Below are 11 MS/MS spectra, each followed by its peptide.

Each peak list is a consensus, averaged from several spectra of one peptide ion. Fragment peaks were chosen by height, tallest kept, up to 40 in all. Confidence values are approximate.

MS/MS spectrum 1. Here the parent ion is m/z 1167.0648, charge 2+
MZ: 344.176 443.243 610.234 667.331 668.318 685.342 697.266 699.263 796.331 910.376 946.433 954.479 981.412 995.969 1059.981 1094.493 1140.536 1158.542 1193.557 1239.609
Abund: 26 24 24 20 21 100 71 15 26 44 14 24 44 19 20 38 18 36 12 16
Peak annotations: 610.234 (y5+), 697.266 (y6+), 796.331 (y7+), 910.376 (y8+), 981.412 (y9+), 1094.493 (y10+), 1193.557 (y11+), 1059.981 (y20++), 344.176 (b3+), 443.243 (b4+), 685.342 (b6+), 954.479 (b9+), 1140.536 (b11+), 1239.609 (b12+), 667.331 (b6-H2O+), 668.318 (b6-NH3+), 1158.542 (p-NH3++)
Likeliest peptide: TIEVQNPATGEVLANVSC[Carbamidomethyl]MGSR (confident, 99%)

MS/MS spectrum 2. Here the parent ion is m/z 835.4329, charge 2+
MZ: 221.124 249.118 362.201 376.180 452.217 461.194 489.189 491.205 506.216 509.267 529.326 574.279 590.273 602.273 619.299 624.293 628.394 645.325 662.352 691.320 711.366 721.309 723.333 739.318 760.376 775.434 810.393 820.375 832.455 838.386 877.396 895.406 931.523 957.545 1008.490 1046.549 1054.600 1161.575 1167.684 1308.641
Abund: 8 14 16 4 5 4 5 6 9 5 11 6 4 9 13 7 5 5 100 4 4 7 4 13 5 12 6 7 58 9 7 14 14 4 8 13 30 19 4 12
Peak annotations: 452.217 (y3+), 662.352 (y5+), 775.434 (y6+), 832.455 (y7+), 931.523 (y8+), 1046.549 (y9+), 1161.575 (y10+), 1308.641 (y11+), 711.366 (y12++), 249.118 (b2+), 362.201 (b3+), 509.267 (b4+), 624.293 (b5+), 739.318 (b6+), 838.386 (b7+), 895.406 (b8+), 1008.490 (b9+), 645.325 (y5-NH3+), 721.309 (b6-H2O+), 820.375 (b7-H2O+), 877.396 (b8-H2O+), 221.124 (a2+), 810.393 (a7+), 376.180 (internal LFD), 491.205 (internal LFDD)
Likeliest peptide: TFLFDDVGIPLNYR (confident, 99%)
Taxon: Zea mays

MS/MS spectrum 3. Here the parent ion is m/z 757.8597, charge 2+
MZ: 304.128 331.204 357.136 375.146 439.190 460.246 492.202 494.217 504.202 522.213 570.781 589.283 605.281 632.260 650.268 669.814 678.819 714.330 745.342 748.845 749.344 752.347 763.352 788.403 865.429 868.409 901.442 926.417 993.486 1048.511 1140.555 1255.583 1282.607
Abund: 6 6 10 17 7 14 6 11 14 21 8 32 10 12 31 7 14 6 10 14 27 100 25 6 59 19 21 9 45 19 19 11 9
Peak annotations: 331.204 (y3+), 460.246 (y4+), 589.283 (y5+), 752.347 (y6+), 865.429 (y7+), 993.486 (y8+), 1140.555 (y9+), 570.781 (y9++), 1255.583 (y10+), 678.819 (y11++), 714.330 (y12++), 375.146 (b4+), 522.213 (b5+), 650.268 (b6+), 763.352 (b7+), 926.417 (b8+), 669.814 (y11-H2O++), 357.136 (b4-H2O+), 504.202 (b5-H2O+), 632.260 (b6-H2O+), 745.342 (b7-H2O+), 494.217 (a5+), 748.845 (p-H2O++), 492.202 (internal TDFQ)
Likeliest peptide: SATDFQIYEEVGR (confident, 99%)

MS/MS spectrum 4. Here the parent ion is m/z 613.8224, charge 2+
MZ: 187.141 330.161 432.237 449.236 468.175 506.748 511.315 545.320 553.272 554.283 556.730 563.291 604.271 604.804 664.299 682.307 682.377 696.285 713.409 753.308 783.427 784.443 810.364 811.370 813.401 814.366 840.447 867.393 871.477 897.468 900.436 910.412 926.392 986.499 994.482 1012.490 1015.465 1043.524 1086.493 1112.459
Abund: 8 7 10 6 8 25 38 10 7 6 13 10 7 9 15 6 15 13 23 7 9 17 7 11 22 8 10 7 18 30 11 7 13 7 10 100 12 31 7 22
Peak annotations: 432.237 (y4+), 545.320 (y5+), 682.377 (y6+), 783.427 (y7+), 840.447 (y8+), 897.468 (y9+), 449.236 (y9++), 1012.490 (y10+), 506.748 (y10++), 563.291 (y11++), 330.161 (b3+), 682.307 (b7+), 910.412 (b9+), 994.482 (y10-H2O+), 554.283 (y11-H2O++), 664.299 (b7-H2O+), 187.141 (a2+), 604.804 (p-H2O++)
Likeliest peptide: TIDGGTHIDGLK (confident, 99%)

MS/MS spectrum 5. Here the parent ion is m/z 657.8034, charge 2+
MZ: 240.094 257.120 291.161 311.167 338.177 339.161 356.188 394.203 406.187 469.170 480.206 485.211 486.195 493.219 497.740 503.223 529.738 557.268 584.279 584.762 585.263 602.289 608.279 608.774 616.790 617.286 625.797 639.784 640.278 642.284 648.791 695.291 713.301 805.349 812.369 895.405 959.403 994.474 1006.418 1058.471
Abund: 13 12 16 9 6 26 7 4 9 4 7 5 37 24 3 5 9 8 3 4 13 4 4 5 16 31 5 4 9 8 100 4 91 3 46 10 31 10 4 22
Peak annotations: 291.161 (y3+), 406.187 (y4+), 493.219 (y5+), 713.301 (y7+), 812.369 (y8+), 959.403 (y9+), 480.206 (y9++), 1058.471 (y10+), 529.738 (y10++), 257.120 (b2+), 356.188 (b3+), 503.223 (b4+), 602.289 (b5+), 695.291 (y7-H2O+), 895.405 (y9-CH4SO+), 994.474 (y10-CH4SO+), 497.740 (y10-CH4SO++), 584.762 (y11-H2O++), 240.094 (b2-NH3+), 338.177 (b3-H2O+), 339.161 (b3-NH3+), 485.211 (b4-H2O+), 486.195 (b4-NH3+), 584.279 (b5-H2O+), 585.263 (b5-NH3+), 642.284 (b6-NH3+), 805.349 (b7-NH3+), 1006.418 (b9-H2O+), 625.797 (p-CH4SO++), 648.791 (p-H2O++)
Likeliest peptide: QQVM[Oxidation]VGYSDSGK (confident, 99%)
Taxon: Zea mays

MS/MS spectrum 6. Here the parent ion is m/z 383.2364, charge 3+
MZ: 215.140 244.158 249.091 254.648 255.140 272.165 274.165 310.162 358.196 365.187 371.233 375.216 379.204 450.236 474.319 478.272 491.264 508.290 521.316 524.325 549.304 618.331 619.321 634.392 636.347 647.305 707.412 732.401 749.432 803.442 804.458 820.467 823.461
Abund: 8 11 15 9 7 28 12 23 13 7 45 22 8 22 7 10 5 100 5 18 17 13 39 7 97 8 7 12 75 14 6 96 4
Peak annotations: 272.165 (y2+), 371.233 (y3+), 508.290 (y4+), 254.648 (y4++), 636.347 (y5+), 749.432 (y6+), 375.216 (y6++), 820.467 (y7+), 274.165 (y7+++), 215.140 (b2+), 255.140 (y2-NH3+), 491.264 (y4-NH3+), 619.321 (y5-NH3+), 310.162 (y5-NH3++), 732.401 (y6-NH3+), 803.442 (y7-NH3+), 478.272 (b9-H2O++), 365.187 (internal QHV), 379.204 (internal LQH), 450.236 (internal ALQH), 804.458 (y7-NH3+ isotope)
Likeliest peptide: TIIALQHVPR (confident, 99%)

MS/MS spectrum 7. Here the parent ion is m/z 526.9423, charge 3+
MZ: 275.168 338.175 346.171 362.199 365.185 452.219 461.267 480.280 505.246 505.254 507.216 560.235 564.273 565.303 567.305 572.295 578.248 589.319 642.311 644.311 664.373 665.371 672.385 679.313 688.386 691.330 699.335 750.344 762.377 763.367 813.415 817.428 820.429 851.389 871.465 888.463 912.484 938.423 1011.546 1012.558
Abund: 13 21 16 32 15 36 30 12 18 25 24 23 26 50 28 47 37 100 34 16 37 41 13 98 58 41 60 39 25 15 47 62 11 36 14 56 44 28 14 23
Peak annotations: 275.168 (y2+), 362.199 (y3+), 461.267 (y4+), 589.319 (y5+), 688.386 (y6+), 817.428 (y7+), 888.463 (y8+), 507.216 (b4+), 578.248 (b5+), 691.330 (b6+), 762.377 (b7+), 572.295 (y5-NH3+), 560.235 (b5-H2O+)
Likeliest peptide: SYQQALAEVQVSQK (confident, 99%)

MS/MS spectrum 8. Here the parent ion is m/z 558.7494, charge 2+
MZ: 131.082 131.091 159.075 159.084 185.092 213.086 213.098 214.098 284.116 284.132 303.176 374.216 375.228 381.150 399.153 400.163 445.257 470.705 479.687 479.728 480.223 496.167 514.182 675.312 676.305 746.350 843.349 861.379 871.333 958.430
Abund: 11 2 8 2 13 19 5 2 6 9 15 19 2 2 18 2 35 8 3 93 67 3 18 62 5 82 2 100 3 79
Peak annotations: 303.176 (y3+), 374.216 (y4+), 445.257 (y5+), 675.312 (y7+), 746.350 (y8+), 861.379 (y9+), 958.430 (y10+), 479.728 (y10++), 159.075 (b2+), 871.333 (b10+), 843.349 (y9-H2O+), 470.705 (y10-H2O++), 131.082 (a2+), 185.092 (internal PD-CO), 213.086 (internal PD), 399.153 (internal PDAD), 514.182 (internal PDADD), 400.163 (internal PDAD isotope), 480.223 (y10++ isotope), 676.305 (y7+ isotope)
Likeliest peptide: SAPDADDAAGAR (confident, 99%)

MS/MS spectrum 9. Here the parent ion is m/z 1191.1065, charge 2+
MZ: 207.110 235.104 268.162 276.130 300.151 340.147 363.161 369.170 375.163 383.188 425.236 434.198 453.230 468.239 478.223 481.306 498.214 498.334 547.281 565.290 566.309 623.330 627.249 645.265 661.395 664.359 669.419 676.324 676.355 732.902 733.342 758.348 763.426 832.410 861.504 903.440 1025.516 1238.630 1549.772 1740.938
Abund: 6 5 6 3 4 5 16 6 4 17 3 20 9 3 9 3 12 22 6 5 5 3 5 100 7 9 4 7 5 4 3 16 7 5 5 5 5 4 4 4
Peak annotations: 498.334 (y4+), 661.395 (y5+), 861.504 (y7+), 1549.772 (y13+), 235.104 (b2+), 363.161 (b3+), 434.198 (b4+), 547.281 (b5+), 676.324 (b6+), 733.342 (b7+), 832.410 (b8+), 903.440 (b9+), 481.306 (y4-NH3+), 207.110 (a2+), 300.151 (internal LEG)
Likeliest peptide: SFQALEGVAMELEDSLYPLLR (confident, 99%)
Taxon: Zea mays

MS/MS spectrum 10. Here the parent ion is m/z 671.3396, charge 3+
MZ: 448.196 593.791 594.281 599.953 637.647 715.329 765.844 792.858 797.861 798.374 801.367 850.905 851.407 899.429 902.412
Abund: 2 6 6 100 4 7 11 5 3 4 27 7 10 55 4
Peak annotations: 448.196 (y4+), 902.412 (y9+), 593.791 (y11++), 715.329 (y13++), 765.844 (y14++), 801.367 (y15++), 850.905 (y16++), 899.429 (y17++), 599.953 (y17+++), 637.647 (y18+++), 792.858 (y15-NH3++), 851.407 (y16++ isotope)
Likeliest peptide: TLPVATNEQRPQTGAEDGK (probable, 90%)

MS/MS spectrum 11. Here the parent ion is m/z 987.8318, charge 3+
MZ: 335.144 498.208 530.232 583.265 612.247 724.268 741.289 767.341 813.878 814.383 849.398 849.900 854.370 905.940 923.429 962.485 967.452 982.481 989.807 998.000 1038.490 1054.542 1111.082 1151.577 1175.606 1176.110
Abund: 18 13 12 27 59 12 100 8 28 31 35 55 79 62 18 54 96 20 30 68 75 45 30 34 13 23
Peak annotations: 335.144 (y2+), 498.208 (y3+), 612.247 (y4+), 741.289 (y5+), 854.370 (y6+), 967.452 (y7+), 1038.490 (y8+), 1151.577 (y9+), 530.232 (b5+), 813.878 (b15++), 849.398 (b16++), 905.940 (b17++), 962.485 (b18++), 998.000 (b19++), 1054.542 (b20++), 1111.082 (b21++), 1175.606 (b22++), 724.268 (y5-NH3+), 583.265 (internal PEQVE), 814.383 (b15++ isotope), 849.900 (b16++ isotope), 1176.110 (b22++ isotope)
Likeliest peptide: QAC[Carbamidomethyl]GIKPEQVEVTDAALLALIENYC[Carbamidomethyl]R (probable, 90%)

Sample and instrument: Species of origin: Zea mays. Fragmentation method: CID.